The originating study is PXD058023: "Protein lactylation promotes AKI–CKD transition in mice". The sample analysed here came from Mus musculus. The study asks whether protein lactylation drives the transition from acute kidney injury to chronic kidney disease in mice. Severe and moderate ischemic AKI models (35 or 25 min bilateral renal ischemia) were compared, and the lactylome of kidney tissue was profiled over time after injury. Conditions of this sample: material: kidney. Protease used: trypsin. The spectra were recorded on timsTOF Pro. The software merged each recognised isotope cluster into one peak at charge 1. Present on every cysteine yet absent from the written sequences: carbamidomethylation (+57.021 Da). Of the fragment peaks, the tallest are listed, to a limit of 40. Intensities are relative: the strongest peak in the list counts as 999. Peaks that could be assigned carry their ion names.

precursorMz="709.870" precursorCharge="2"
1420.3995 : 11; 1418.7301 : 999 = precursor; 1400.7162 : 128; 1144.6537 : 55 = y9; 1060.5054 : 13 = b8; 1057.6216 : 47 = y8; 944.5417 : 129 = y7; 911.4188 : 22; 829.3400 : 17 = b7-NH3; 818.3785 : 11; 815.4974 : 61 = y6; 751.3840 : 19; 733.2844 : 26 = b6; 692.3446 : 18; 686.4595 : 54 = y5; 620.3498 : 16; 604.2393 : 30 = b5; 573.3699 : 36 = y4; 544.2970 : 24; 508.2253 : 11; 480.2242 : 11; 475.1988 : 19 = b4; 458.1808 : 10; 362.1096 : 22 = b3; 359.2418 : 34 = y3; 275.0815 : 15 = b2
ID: CNSLEEIK[hydroxyisobutyryl]ALR (prob. 90%)
Modified residues: hydroxyisobutyrylation on K8 | Elemental formula: C59H103N17O21S | Calculated monoisotopic mass: 1417.7235 Da | Cleavages seen: 7 of 10 | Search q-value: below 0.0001 | Protein: Spectrin alpha chain, non-erythrocytic 1 (Sptan1, P16546) | Organism: Mus musculus | Precursor neutral mass: 1417.725 Da